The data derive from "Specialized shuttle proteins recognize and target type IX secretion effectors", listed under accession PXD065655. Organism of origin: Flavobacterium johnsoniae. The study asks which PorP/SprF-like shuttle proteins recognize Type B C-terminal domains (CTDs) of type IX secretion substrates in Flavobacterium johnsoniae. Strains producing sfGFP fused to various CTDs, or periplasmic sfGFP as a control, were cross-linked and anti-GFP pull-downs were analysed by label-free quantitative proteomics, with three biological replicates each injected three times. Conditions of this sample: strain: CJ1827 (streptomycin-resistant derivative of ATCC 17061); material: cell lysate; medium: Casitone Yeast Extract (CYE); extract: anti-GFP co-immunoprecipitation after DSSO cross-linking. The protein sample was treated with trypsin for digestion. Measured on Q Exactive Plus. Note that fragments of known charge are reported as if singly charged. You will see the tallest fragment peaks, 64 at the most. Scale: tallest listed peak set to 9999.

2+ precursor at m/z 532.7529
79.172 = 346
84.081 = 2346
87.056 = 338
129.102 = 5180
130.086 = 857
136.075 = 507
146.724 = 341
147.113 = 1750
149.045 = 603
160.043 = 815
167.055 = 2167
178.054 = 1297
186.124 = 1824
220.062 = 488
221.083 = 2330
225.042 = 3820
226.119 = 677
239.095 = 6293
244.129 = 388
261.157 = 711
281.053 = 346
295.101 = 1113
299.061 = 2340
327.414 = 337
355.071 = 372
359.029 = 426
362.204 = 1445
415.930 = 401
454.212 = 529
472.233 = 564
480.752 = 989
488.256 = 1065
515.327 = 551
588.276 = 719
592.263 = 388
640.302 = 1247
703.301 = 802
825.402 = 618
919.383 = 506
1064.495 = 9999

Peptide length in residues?
The peptide has 9 residues.

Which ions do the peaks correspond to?
147.11  y1 +K
261.16  y2 +N
362.20  y3 +T
640.30  y5 +YD
825.40  y7 +GK
588.28  b5
703.30  b6 +D
129.10  y1-H2O
130.09  y1-NH3
244.13  y2-NH3
1064.50  prec
84.08  immonium K-NH3
87.06  immonium N
136.08  immonium Y

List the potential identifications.
[Gln->pyro-Glu]-QQGKYDTNK
Reliability: secure

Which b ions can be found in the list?
b5 and b6.

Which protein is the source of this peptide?
Peptidase M1 membrane alanine aminopeptidase domain-containing protein (SAMN05444388_101130, A0A1M5FVS1), residues 25 to 33; it is shared, with other genes numbering 1.